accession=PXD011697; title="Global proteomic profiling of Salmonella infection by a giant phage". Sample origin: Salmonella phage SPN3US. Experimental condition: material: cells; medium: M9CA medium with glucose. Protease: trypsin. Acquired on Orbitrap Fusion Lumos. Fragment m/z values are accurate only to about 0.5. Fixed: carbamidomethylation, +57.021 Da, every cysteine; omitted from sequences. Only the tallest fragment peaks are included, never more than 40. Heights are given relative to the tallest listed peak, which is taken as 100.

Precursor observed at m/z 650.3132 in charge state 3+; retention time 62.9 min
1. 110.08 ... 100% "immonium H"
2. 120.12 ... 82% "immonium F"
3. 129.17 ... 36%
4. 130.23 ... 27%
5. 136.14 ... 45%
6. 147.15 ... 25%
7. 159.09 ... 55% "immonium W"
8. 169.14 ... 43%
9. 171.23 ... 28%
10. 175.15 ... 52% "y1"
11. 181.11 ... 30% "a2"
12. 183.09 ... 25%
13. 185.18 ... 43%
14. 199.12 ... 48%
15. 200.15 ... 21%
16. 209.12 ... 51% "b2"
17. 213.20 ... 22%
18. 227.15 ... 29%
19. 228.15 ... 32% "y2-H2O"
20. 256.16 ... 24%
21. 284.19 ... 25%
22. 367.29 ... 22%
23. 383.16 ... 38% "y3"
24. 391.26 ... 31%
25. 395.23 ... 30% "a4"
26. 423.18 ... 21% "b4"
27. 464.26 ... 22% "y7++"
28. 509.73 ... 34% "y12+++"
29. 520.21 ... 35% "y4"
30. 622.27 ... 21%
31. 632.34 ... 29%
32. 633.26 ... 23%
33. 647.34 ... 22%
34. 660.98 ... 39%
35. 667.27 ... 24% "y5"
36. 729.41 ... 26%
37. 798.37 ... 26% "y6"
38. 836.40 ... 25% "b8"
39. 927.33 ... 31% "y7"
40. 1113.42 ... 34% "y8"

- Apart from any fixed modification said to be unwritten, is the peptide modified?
  Nope.

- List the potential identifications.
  {"HALTDNIAWEMFHHAR": "99%"}

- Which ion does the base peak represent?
  m/z 110.08: immonium H, the immonium ion of histidine.

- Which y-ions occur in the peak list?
  y1, y3, y4, y5, y6, y7, y8 and y12.

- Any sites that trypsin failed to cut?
  No, none.

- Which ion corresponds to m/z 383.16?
  The ion y3 gives the peak at m/z 383.16; it corresponds to the last 3 residues (HAR), charge 1+.